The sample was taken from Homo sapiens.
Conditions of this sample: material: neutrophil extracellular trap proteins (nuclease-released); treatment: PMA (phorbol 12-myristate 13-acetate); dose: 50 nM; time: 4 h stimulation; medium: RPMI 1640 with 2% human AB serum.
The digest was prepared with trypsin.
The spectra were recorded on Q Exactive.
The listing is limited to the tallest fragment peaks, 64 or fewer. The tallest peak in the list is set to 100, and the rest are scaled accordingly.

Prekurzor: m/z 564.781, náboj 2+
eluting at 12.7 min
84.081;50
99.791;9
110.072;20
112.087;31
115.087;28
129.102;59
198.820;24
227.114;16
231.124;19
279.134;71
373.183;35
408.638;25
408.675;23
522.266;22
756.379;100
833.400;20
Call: ESRPHSRPY
Estimated confidence: likely, 75%
Close rivals: something else - unlikely, 25%
Precursor neutral mass: 1127.547 Da
Peak identities: y6 at 756.379; y2 at 279.134; b3 at 373.183; imm(R-NH3) at 112.087; y4 at 522.266; b7-NH3 at 833.400; imm(H) at 110.072